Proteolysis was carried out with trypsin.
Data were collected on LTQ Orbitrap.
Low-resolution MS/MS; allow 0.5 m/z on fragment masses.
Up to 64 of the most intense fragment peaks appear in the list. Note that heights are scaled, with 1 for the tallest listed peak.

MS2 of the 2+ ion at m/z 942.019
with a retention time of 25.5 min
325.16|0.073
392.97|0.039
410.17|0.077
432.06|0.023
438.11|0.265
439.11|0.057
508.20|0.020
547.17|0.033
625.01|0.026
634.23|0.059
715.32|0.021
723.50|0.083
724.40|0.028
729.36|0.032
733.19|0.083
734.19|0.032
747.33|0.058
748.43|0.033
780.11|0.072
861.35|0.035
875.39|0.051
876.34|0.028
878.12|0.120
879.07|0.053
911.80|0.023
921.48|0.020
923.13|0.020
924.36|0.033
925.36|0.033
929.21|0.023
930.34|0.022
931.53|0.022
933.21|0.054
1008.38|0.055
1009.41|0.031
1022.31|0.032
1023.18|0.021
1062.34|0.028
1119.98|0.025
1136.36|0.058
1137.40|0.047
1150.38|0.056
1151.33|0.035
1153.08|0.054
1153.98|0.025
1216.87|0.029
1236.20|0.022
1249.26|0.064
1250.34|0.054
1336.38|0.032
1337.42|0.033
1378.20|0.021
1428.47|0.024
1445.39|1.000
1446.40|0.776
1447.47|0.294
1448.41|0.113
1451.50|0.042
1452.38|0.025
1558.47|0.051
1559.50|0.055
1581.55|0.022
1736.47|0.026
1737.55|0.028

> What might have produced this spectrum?
AGPVIPVLQFQSVDEGVK
Confidence: confident

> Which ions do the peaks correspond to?
325.16 -> b4+ | 410.17 -> a5+ | 432.06 -> y4+ | 438.11 -> b5+ | 439.11 -> b5+ isotope | 547.17 -> y5+ | 634.23 -> b7+ | 723.50 -> y13++ | 729.36 -> b8-H2O+ | 733.19 -> y7+ | 734.19 -> y7+ isotope | 747.33 -> b8+ | 748.43 -> b8+ isotope | 861.35 -> y8+ | 875.39 -> b9+ | 876.34 -> b9+ isotope | 878.12 -> y16++ | 1008.38 -> y9+ | 1009.41 -> y9+ isotope | 1022.31 -> b10+ | 1023.18 -> b10+ isotope | 1136.36 -> y10+ | 1137.40 -> y10+ isotope | 1150.38 -> b11+ | 1151.33 -> b11+ isotope | 1445.39 -> y13+ | 1446.40 -> y13+ isotope | 1451.50 -> b14+ | 1452.38 -> b14+ isotope

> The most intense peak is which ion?
The m/z 1445.39 peak is y13+, meaning the last 13 residues (PVLQFQSVDEGVK), charge 1+.

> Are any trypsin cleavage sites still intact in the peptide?
Count: 0.

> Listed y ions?
y4, y5, y7, y8, y9, y10, y13 and y16.